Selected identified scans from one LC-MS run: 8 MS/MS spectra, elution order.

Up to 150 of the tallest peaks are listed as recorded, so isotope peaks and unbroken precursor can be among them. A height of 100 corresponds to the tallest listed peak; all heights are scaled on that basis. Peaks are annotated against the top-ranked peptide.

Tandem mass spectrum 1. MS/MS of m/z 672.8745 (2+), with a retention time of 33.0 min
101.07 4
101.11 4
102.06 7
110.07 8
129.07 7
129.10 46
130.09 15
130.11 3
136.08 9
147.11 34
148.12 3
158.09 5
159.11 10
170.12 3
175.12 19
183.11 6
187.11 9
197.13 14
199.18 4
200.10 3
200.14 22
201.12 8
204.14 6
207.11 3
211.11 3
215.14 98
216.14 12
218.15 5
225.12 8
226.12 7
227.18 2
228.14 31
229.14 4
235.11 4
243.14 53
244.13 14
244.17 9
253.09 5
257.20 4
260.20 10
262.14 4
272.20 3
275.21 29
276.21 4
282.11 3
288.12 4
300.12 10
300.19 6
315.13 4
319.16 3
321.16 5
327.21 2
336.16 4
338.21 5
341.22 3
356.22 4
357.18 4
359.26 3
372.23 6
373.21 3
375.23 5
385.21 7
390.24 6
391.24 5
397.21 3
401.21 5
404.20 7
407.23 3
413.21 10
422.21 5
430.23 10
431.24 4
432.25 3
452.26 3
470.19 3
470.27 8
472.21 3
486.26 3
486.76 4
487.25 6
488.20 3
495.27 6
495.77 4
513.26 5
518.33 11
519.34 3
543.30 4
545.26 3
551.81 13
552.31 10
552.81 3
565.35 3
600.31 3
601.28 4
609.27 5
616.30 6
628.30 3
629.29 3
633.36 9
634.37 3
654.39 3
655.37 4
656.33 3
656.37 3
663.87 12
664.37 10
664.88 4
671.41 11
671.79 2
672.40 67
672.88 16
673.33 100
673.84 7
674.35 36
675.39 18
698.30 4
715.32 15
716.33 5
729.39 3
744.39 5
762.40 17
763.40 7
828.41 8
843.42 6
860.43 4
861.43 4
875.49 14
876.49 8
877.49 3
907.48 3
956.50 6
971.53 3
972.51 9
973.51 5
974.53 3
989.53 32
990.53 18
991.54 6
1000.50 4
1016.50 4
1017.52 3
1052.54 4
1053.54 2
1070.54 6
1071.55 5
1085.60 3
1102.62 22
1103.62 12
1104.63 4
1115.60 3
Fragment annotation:
m/z 215.14: a(2)
m/z 243.14: b(2)
m/z 129.10: y(1)-H2O
m/z 147.11: y(1)
m/z 989.53: y(8)
m/z 228.14: int IN
m/z 275.21: y(2)
m/z 1102.62: y(9)
m/z 200.14: int IN-CO
m/z 990.53: y(8) iso1
m/z 762.40: y(6)
m/z 672.88: prec++
m/z 130.09: y(1)-NH3
m/z 875.49: y(7)
m/z 551.81: y(9)++
m/z 663.87: prec-H2O++
m/z 1103.62: y(9) iso1
m/z 216.14: a(2) iso1
m/z 518.33: y(4)
m/z 552.31: y(9)++ iso1
m/z 664.37: prec-H2O++ iso1
m/z 633.36: y(5)
m/z 972.51: y(8)-NH3
m/z 225.12: b(2)-H2O
m/z 470.27: b(4)
m/z 876.49: y(7) iso1
m/z 763.40: y(6) iso1
m/z 102.06: a(1)
m/z 991.54: y(8) iso2
m/z 390.24: y(3)
m/z 1070.54: b(9)
m/z 495.27: y(8)++
m/z 487.25: int DKDK
m/z 372.23: y(3)-H2O
m/z 338.21: b(3)-H2O
m/z 973.51: y(8)-NH3 iso1
m/z 744.39: y(6)-H2O
m/z 1071.55: b(9) iso1
m/z 1104.63: y(9) iso2
m/z 356.22: b(3)
m/z 229.14: int IN iso1
m/z 199.18: int II-CO
m/z 357.18: int NLE
m/z 257.20: y(2)-H2O
m/z 1052.54: b(9)-H2O
m/z 543.30: y(9)-NH3++
m/z 495.77: y(8)++ iso1
m/z 486.76: y(8)-NH3++
m/z 276.21: y(2) iso1
m/z 101.11: imm(K)
m/z 373.21: y(3)-NH3
m/z 341.22: int IIN
m/z 552.81: y(9)++ iso2
m/z 130.11: y(1)-H2O iso1
m/z 634.37: y(5) iso1
m/z 971.53: y(8)-H2O
m/z 1085.60: y(9)-NH3
m/z 519.34: y(4) iso1
m/z 488.20: int EDKD
m/z 452.26: b(4)-H2O
m/z 472.21: int NLED
m/z 148.12: y(1) iso1
m/z 486.26: y(8)-H2O++
m/z 877.49: y(7) iso2
m/z 227.18: int II
m/z 1053.54: b(9)-H2O iso1
Leading candidate: EIINLEDKDKK
P(correct): 99%
Alternative assignments: none
Modifications: none; Calculated mass: 1343.7296 Da; Bonds covered: 9 of 10; Protein match: Acyl-coenzyme A oxidase (POX1-3, Q5AJD9); Species: Candida albicans; Order not shown by the fragments: E1-I2

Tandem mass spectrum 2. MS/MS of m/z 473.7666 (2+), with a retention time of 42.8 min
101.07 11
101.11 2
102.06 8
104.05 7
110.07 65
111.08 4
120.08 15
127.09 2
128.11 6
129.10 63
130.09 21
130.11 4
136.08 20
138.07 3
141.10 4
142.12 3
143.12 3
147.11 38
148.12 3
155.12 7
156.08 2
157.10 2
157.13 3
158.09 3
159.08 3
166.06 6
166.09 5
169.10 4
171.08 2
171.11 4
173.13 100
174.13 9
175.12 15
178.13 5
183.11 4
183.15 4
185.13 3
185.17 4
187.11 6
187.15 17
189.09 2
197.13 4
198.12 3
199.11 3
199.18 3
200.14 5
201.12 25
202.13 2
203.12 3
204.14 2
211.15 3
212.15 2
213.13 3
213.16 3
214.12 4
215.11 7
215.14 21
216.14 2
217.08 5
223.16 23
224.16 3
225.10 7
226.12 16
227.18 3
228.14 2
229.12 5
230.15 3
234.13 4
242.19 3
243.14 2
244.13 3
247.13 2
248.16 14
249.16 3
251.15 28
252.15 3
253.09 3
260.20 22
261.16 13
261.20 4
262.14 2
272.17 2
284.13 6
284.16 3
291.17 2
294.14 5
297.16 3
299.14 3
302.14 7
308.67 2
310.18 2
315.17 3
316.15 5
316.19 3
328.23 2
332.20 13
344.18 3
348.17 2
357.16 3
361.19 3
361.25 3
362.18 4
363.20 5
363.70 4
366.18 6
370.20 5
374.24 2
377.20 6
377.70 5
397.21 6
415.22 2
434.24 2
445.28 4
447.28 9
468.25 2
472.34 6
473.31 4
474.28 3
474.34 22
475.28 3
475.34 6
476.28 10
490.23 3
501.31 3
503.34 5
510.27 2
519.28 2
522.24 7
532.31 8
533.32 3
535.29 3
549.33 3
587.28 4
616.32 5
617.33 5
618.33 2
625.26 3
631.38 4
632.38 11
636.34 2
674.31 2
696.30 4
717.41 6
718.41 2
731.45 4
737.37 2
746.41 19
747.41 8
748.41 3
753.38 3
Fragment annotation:
m/z 173.13: a(2)
m/z 129.10: y(1)-H2O
m/z 147.11: y(1)
m/z 201.12: b(2)
m/z 130.09: y(1)-NH3
m/z 746.41: y(7)
m/z 261.16: y(2)
m/z 332.20: y(3)
m/z 174.13: a(2) iso1
m/z 747.41: y(7) iso1
m/z 532.31: y(5)
m/z 302.14: int DVS
m/z 284.13: int DVS-H2O
m/z 397.21: b(4)-H2O
m/z 316.15: b(3)
m/z 130.11: y(1)-H2O iso1
m/z 183.11: b(2)-H2O
m/z 631.38: y(6)
m/z 445.28: y(4)
m/z 244.13: y(2)-NH3
m/z 533.32: y(5) iso1
m/z 148.12: y(1) iso1
m/z 748.41: y(7) iso2
m/z 315.17: y(3)-NH3
m/z 415.22: b(4)
m/z 202.13: b(2) iso1
m/z 101.11: imm(K)
Leading candidate: TVDVSIANK
P(correct): 99%
Alternative assignments: none
Modifications: none; Calculated mass: 945.5131 Da; Bonds covered: 7 of 8; Protein match: ATP synthase subunit 5, mitochondrial (ATP5, Q5A7P7); Species: Candida albicans; Order not shown by the fragments: T1-V2
Further peaks fit a co-eluting peptide: HIHLDHISTLTK, charge 3, m/z 472.27; its peaks: y(2) 248.16, b(2) 251.15, y(3) 361.25, y(5) 549.33, b(5) 616.32, b(6) 753.38

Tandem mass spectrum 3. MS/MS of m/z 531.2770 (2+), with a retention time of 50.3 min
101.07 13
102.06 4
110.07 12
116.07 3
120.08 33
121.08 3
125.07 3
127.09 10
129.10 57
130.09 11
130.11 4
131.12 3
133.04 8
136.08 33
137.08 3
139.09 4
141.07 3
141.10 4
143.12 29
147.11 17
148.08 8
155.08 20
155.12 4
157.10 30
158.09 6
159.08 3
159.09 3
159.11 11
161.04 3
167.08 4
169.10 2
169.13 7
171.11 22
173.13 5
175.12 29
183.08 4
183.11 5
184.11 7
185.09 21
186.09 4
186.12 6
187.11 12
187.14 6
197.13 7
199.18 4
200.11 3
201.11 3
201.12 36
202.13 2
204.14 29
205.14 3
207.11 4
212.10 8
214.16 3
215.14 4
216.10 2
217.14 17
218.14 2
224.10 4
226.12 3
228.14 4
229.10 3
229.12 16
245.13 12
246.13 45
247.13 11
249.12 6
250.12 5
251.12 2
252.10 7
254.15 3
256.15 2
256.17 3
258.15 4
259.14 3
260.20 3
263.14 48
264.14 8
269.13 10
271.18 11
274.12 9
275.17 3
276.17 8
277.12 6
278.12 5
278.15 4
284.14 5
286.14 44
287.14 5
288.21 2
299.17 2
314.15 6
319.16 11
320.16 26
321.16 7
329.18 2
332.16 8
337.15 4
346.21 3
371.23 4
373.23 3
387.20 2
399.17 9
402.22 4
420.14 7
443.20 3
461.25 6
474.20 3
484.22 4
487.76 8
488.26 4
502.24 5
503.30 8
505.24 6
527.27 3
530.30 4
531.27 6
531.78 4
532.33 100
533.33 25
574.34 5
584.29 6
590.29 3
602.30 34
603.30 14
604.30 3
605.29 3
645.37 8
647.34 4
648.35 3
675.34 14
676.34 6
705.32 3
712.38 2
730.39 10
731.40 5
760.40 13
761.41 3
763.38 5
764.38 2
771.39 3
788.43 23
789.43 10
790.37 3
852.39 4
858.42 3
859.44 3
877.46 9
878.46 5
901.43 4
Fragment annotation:
m/z 246.13: a(2)
m/z 175.12: y(1)
m/z 788.43: y(7)
m/z 675.34: y(6)
m/z 101.07: imm(Q)
m/z 247.13: a(2) iso1
m/z 789.43: y(7) iso1
m/z 274.12: b(2)
m/z 503.30: y(4)
m/z 133.04: a(1)
m/z 158.09: y(1)-NH3
m/z 676.34: y(6) iso1
m/z 259.14: y(2)-NH3
Leading candidate: C(+57.02)IIGDVQTR
P(correct): 90%
Alternative assignments: none
Modifications: carbamidomethylation on C1; Calculated mass: 1060.5335 Da; Bonds covered: 4 of 8; Protein match: Sec1p (SEC1, Q5AH58); Species: Candida albicans; Order not shown by the fragments: C1-I2, G4-D5, V6-T8

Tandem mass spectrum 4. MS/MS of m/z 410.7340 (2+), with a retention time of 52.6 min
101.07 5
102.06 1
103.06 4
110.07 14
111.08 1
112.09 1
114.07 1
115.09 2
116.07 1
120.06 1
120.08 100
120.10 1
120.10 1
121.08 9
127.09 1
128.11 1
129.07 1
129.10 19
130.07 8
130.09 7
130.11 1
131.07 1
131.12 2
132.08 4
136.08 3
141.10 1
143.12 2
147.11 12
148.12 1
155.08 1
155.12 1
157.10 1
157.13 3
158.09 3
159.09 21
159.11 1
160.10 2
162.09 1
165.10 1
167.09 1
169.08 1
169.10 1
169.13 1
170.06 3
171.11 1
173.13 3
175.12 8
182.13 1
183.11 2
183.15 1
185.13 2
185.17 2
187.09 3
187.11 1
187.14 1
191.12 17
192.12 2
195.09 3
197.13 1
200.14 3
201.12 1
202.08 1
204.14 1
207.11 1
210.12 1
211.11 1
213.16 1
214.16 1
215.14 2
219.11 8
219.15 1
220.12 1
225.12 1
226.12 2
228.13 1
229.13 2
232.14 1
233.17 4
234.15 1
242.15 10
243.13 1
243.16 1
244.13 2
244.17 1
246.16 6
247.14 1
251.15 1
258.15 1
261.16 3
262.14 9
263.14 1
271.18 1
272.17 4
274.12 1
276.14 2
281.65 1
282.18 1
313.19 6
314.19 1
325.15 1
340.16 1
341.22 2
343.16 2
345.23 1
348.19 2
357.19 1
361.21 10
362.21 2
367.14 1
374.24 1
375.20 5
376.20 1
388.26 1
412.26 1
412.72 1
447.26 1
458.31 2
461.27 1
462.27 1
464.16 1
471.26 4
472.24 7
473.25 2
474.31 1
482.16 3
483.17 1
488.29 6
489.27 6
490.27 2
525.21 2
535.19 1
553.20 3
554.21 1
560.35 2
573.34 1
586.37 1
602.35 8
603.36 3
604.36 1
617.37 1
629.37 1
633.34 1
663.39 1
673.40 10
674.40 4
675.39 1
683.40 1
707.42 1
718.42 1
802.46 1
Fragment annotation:
m/z 120.08: imm(F)
m/z 129.10: y(1)-H2O
m/z 191.12: a(2)
m/z 147.11: y(1)
m/z 361.21: y(3)
m/z 242.15: int IQ
m/z 673.40: y(6)
m/z 262.14: y(2)
m/z 121.08: imm(F) iso1
m/z 602.35: y(5)
m/z 219.11: b(2)
m/z 130.09: y(1)-NH3
m/z 472.24: y(4)-NH3
m/z 313.19: int AIQ
m/z 489.27: y(4)
m/z 101.07: imm(Q)
m/z 674.40: y(6) iso1
m/z 471.26: y(4)-H2O
m/z 157.13: int AI-CO
m/z 200.14: int QV-CO
m/z 603.36: y(5) iso1
m/z 185.13: int AI
m/z 343.16: int QVD
m/z 341.22: int IQV
m/z 192.12: a(2) iso1
m/z 244.13: y(2)-H2O
m/z 362.21: y(3) iso1
m/z 473.25: y(4)-NH3 iso1
m/z 490.27: y(4) iso1
m/z 228.13: int QV
m/z 130.11: y(1)-H2O iso1
m/z 263.14: y(2) iso1
m/z 220.12: b(2) iso1
m/z 675.39: y(6) iso2
m/z 314.19: int AIQ iso1
m/z 214.16: int IQ-CO
m/z 148.12: y(1) iso1
m/z 604.36: y(5) iso2
Leading candidate: FAIQVDK
P(correct): 99%
Alternative assignments: none
Modifications: none; Calculated mass: 819.4491 Da; Bonds covered: 6 of 6; Protein match: Large ribosomal subunit protein uL24 (RPL26B, A0A1D8PCQ5); Species: Candida albicans; Order not shown by the fragments: none

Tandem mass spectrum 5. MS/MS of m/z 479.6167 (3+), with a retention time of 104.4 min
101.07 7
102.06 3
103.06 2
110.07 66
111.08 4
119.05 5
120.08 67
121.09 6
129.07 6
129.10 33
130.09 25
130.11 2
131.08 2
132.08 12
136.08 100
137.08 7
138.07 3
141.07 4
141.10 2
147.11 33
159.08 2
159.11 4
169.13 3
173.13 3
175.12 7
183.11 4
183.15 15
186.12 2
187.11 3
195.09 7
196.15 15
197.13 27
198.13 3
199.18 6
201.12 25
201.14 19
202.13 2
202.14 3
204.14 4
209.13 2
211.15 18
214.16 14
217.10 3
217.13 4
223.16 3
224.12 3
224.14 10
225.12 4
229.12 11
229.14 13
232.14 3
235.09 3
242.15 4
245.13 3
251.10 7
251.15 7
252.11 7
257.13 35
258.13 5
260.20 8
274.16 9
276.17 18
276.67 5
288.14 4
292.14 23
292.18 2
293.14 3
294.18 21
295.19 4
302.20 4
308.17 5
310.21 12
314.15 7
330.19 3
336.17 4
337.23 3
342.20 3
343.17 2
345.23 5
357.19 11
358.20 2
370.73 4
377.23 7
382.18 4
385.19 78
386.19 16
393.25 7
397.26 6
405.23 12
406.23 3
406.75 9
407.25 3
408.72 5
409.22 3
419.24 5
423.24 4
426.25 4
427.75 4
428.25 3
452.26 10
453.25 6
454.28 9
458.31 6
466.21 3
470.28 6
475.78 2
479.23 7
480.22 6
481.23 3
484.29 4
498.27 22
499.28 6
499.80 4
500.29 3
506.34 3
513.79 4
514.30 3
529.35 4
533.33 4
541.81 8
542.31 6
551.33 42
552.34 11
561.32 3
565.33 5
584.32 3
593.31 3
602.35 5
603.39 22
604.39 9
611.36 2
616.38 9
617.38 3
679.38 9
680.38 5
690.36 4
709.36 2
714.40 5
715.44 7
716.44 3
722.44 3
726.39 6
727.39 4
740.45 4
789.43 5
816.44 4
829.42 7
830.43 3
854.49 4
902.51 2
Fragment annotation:
m/z 120.08: imm(F)
m/z 110.07: imm(H)
m/z 129.10: y(1)-H2O
m/z 147.11: y(1)
m/z 197.13: y(3)++
m/z 130.09: y(1)-NH3
m/z 603.39: y(5)
m/z 294.18: y(2)
m/z 276.17: y(2)-H2O
m/z 214.16: a(2)
m/z 310.21: int PLV
m/z 452.26: b(4)-H2O
m/z 224.14: b(2)-H2O
m/z 679.38: b(6)-H2O
m/z 604.39: y(5) iso1
m/z 541.81: y(9)++
m/z 393.25: y(3)
m/z 101.07: a(1)
m/z 480.22: int DINH
m/z 121.09: imm(F) iso1
m/z 542.31: y(9)++ iso1
m/z 408.72: b(7)-H2O++
m/z 419.24: y(7)-NH3++
m/z 680.38: b(6)-H2O iso1
m/z 295.19: y(2) iso1
m/z 854.49: y(7)
m/z 302.20: y(5)++
m/z 484.29: y(8)++
m/z 513.79: b(9)-H2O++
m/z 816.44: b(7)-H2O
m/z 740.45: y(6)
m/z 225.12: b(2)-NH3
m/z 242.15: b(2)
m/z 111.08: imm(H) iso1
m/z 370.73: y(6)++
m/z 427.75: y(7)++
m/z 506.34: y(4)
m/z 342.20: int LID
m/z 428.25: y(7)++ iso1
m/z 409.22: b(7)-H2O++ iso1
m/z 514.30: b(9)-H2O++ iso1
m/z 337.23: b(3)-H2O
m/z 475.78: y(8)-NH3++
m/z 130.11: y(1)-H2O iso1
Leading candidate: QLIDINHPLVFK
P(correct): 99%
Alternative assignments: none
Modifications: none; Calculated mass: 1435.8187 Da; Bonds covered: 10 of 11; Protein match: Protein MSS2, mitochondrial (MSS2, A0A1D8PP45); Species: Candida albicans; Order not shown by the fragments: Q1-L2

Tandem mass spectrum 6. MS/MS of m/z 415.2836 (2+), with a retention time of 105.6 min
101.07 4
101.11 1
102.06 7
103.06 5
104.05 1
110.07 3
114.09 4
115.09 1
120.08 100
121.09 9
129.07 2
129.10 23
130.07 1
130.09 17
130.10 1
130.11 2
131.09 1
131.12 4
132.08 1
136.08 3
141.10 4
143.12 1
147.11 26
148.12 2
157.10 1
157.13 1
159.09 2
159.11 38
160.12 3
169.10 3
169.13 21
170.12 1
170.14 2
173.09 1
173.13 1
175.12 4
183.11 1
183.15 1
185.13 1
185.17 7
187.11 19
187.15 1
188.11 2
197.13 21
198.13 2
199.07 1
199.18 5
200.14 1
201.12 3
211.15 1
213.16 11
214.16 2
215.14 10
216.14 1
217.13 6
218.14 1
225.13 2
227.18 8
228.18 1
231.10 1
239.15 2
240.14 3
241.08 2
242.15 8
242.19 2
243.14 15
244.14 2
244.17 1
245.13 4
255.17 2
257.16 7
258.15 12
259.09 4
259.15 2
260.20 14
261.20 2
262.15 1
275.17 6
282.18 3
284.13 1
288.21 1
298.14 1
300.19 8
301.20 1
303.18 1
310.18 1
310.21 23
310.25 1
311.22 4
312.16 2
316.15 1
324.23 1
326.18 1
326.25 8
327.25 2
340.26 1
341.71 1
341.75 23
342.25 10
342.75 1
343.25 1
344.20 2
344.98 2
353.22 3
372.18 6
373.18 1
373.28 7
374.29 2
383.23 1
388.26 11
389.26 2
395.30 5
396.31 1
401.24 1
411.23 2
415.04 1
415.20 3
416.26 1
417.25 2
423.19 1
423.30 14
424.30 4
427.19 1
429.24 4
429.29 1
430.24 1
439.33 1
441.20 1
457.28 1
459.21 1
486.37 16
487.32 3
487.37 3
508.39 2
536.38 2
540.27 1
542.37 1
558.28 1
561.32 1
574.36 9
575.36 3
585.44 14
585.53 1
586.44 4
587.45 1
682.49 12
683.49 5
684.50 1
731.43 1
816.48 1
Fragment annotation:
m/z 120.08: imm(F)
m/z 147.11: y(1)
m/z 129.10: y(1)-H2O
m/z 341.75: y(6)++
m/z 310.21: int PVL
m/z 130.09: y(1)-NH3
m/z 486.37: y(4)
m/z 260.20: y(2)
m/z 585.44: y(5)
m/z 423.30: int PVLL
m/z 682.49: y(6)
m/z 342.25: y(6)++ iso1
m/z 121.09: imm(F) iso1
m/z 326.25: int VLL
m/z 373.28: y(3)
m/z 217.13: a(2)
m/z 683.49: y(6) iso1
m/z 245.13: b(2)
m/z 586.44: y(5) iso1
m/z 311.22: int PVL iso1
m/z 424.30: int PVLL iso1
m/z 487.37: y(4) iso1
m/z 536.38: int PVLLL
m/z 242.19: y(2)-H2O
m/z 261.20: y(2) iso1
m/z 374.29: y(3) iso1
m/z 344.20: b(3)
m/z 327.25: int VLL iso1
m/z 148.12: y(1) iso1
m/z 457.28: b(4)
m/z 342.75: y(6)++ iso2
m/z 684.50: y(6) iso2
m/z 218.14: a(2) iso1
m/z 340.26: int LLL
m/z 587.45: y(5) iso2
m/z 439.33: int VLLL
m/z 101.11: imm(K)
m/z 131.09: y(1)-NH3 iso1
m/z 429.29: a(4)
m/z 343.25: y(6)++ iso3
Leading candidate: FPVLLLK
P(correct): 99%
Alternative assignments: none
Modifications: none; Calculated mass: 828.5473 Da; Bonds covered: 6 of 6; Protein match: AP-2 complex subunit alpha (CAALFM_C107590CA, A0A1D8PE70); Species: Candida albicans; Order not shown by the fragments: none
Further peaks fit a co-eluting peptide: SVLEEISVLQK, charge 3, m/z 415.58; its peaks: b(2) 187.11, y(2) 275.17, b(3) 300.19, y(3) 388.26, b(4) 429.24, y(4) 487.32, b(5) 558.28, y(5) 574.36, y(7) 816.48

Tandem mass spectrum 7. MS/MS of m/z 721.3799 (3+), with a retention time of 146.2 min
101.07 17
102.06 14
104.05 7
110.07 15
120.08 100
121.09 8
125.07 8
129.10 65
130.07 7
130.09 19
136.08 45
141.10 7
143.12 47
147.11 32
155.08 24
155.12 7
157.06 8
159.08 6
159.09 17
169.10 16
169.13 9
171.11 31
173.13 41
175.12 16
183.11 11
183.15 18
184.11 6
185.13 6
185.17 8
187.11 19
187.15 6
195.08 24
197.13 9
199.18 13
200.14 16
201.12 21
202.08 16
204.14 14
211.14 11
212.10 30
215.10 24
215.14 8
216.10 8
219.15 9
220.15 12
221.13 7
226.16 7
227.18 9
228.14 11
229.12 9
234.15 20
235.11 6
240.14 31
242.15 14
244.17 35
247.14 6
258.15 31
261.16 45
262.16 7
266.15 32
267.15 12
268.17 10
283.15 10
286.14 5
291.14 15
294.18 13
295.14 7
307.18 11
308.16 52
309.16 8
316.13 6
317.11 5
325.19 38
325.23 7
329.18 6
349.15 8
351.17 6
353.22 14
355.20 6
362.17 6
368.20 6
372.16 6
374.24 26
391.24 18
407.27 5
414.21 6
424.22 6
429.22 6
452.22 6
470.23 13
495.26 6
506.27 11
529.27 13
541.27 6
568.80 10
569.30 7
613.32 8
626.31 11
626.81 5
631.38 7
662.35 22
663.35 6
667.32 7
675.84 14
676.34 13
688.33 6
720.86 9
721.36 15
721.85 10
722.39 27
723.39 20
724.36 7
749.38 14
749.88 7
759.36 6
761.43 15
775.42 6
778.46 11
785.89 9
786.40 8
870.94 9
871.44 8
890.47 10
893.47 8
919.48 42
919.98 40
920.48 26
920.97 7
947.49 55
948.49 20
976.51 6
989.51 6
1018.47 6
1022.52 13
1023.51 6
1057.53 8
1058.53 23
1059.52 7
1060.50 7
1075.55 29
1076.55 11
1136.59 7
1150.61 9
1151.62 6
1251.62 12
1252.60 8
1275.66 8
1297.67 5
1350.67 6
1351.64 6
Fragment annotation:
m/z 120.08: imm(F)
m/z 129.10: y(1)-H2O
m/z 308.16: b(3)-NH3
m/z 261.16: y(3)
m/z 919.48: y(18)++
m/z 919.98: y(18)++ iso1
m/z 325.19: b(3)
m/z 244.17: y(5)++
m/z 147.11: y(1)
m/z 258.15: int GIS
m/z 240.14: int GIS-H2O
m/z 212.10: b(2)
m/z 920.48: y(18)++ iso2
m/z 374.24: y(4)
m/z 195.08: b(2)-NH3
m/z 662.35: b(7)-NH3
m/z 187.11: y(2)-NH3
m/z 130.09: y(1)-NH3
m/z 761.43: y(8)-NH3
m/z 204.14: y(2)
m/z 102.06: imm(E)
m/z 470.23: int PGISD
m/z 1022.52: y(10)
m/z 778.46: y(8)
m/z 228.14: int IGG
m/z 307.18: b(3)-H2O
m/z 268.17: int LPG
m/z 870.94: y(17)++
m/z 1150.61: y(11)
m/z 785.89: y(15)++
m/z 309.16: b(3)-NH3 iso1
m/z 871.44: y(17)++ iso1
m/z 121.09: imm(F) iso1
m/z 893.47: y(9)
m/z 613.32: y(18)+++
m/z 631.38: y(7)
m/z 262.16: y(3) iso1
m/z 663.35: b(7)-NH3 iso1
m/z 1151.62: y(11) iso1
m/z 184.11: a(2)
m/z 541.27: int PGISDA
m/z 1023.51: y(10) iso1
m/z 355.20: int PGIS
m/z 1297.67: y(12)
Leading candidate: NPLPGISDAFKEDFGSIIGGK
P(correct): 99%
Alternative assignments: none
Modifications: none; Calculated mass: 2161.1055 Da; Bonds covered: 15 of 20; Protein match: Carboxylic ester hydrolase (CAALFM_C203140CA, A0A1D8PGT1); Species: Candida albicans; Order not shown by the fragments: N1-P2, G5-I6, S7-A9, G15-S16

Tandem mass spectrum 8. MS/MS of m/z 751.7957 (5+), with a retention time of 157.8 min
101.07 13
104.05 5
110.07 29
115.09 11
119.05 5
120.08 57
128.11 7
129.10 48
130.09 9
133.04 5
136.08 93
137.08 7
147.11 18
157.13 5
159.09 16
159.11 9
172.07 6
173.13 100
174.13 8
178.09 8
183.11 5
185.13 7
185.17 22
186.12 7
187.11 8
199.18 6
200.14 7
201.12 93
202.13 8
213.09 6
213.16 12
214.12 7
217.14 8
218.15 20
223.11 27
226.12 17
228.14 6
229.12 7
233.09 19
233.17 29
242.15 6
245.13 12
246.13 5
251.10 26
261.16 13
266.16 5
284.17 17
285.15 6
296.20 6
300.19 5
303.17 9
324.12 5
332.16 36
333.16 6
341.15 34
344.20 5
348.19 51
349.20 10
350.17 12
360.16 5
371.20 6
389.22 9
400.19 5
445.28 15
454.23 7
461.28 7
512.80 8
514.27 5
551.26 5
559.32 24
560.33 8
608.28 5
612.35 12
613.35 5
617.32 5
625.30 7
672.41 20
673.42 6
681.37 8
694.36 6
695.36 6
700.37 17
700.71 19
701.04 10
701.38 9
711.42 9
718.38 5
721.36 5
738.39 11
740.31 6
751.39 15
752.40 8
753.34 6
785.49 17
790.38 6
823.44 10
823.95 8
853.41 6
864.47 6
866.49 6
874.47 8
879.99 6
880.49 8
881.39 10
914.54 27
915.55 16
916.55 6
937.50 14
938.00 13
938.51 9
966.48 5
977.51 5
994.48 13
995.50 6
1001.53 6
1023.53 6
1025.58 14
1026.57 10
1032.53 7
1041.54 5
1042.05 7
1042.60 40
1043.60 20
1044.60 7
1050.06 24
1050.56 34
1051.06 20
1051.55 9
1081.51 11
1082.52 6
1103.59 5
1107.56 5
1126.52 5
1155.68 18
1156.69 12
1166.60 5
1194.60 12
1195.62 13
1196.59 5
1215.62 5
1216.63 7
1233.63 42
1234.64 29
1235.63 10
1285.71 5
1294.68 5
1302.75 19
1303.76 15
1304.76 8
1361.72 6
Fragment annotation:
m/z 136.08: imm(Y)
m/z 120.08: imm(F)
m/z 129.10: y(1)-H2O
m/z 1233.63: y(10)
m/z 332.16: b(3)-H2O
m/z 341.15: int PQD
m/z 1050.56: y(18)++ iso1
m/z 110.07: imm(H)
m/z 1234.64: y(10) iso1
m/z 223.11: a(2)
m/z 251.10: b(2)
m/z 1050.06: y(18)++
m/z 1051.06: y(18)++ iso2
m/z 700.71: y(18)+++ iso1
m/z 233.09: b(2)-H2O
m/z 147.11: y(1)
m/z 284.17: y(2)
m/z 700.37: y(18)+++
m/z 937.50: y(16)++
m/z 1195.62: b(12)-H2O
m/z 938.00: y(16)++ iso1
m/z 101.07: imm(Q)
m/z 350.17: b(3)
m/z 612.35: y(5)
m/z 1235.63: y(10) iso2
m/z 823.44: y(14)++
m/z 701.04: y(18)+++ iso2
m/z 1051.55: y(18)++ iso3
m/z 130.09: y(1)-NH3
m/z 701.38: y(18)+++ iso3
m/z 711.42: y(6)
m/z 880.49: y(15)++ iso1
m/z 681.37: y(11)++
m/z 625.30: int PQDLGN
m/z 1042.05: y(18)-NH3++ iso1
m/z 137.08: imm(Y) iso1
m/z 1216.63: y(10)-H2O iso1
m/z 454.23: int IPQD
m/z 333.16: b(3)-H2O iso1
m/z 1001.53: y(17)++
m/z 228.14: int GIG
m/z 879.99: y(15)++
m/z 1361.72: y(11)
m/z 360.16: int PDF
m/z 266.16: y(2)-H2O
m/z 1041.54: y(18)-NH3++
m/z 133.04: imm(C(cam))
m/z 300.19: int SVL
m/z 617.32: y(10)++
m/z 400.19: int DLGN
m/z 1215.62: y(10)-H2O
m/z 613.35: y(5) iso1
Leading candidate: YSVLSLIDGAHGIGC(+57.02)IPQDLGNLKPDFYVTNLHK
P(correct): 90%
Alternative assignments: none
Modifications: carbamidomethylation on C15; Calculated mass: 3753.9189 Da; Bonds covered: 13 of 33; Protein match: Aminotransferase class V domain-containing protein (CAALFM_C102970WA, A0A1D8PCX5); Species: Candida albicans; Order not shown by the fragments: Y1-S2, L4-I16, G21-L23, P25-Y28, T30-L32

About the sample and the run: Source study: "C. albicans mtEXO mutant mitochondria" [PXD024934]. Biological source: Candida albicans. Sample details: material: isolated mitochondria; extract: FASP trypsin digest. Enzyme: trypsin. MS instrument: LTQ Orbitrap Elite | fragmentation: HCD.